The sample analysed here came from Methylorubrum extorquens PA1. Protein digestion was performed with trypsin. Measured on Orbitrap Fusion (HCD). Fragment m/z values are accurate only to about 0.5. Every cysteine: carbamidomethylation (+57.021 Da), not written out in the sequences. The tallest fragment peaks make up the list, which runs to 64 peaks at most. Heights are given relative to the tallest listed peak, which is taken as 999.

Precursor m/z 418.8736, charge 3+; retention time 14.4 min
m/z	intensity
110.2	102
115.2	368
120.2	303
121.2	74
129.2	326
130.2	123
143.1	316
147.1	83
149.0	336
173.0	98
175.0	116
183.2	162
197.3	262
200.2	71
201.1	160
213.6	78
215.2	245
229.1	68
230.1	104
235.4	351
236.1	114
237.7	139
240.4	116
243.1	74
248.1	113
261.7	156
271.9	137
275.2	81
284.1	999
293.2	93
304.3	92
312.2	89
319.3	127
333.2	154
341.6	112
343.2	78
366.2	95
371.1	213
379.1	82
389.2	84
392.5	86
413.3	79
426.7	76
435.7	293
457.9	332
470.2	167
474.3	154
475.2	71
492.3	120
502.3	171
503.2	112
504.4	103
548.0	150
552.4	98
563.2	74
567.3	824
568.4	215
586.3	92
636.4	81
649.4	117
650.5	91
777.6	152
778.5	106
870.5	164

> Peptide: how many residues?
Length: 12 residues.

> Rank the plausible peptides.
AAELSTDPHSAR
Assignment confidence: 99%

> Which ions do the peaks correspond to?
110.2 -> imm H; 115.2 -> a2; 143.1 -> b2; 175.0 -> y1; 229.1 -> y2-NH3; 284.1 -> y5++; 333.2 -> y3; 341.6 -> y6++; 392.5 -> y7++; 426.7 -> y8-H2O++; 435.7 -> y8++; 470.2 -> y4; 492.3 -> y9++; 567.3 -> y5; 568.4 -> y5 isotope; 870.5 -> y8

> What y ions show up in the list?
y1, y3, y4, y5, y6, y7, y8 and y9.

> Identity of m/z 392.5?
It is y7++ at m/z 392.5: the last 7 residues (TDPHSAR), charge 2+.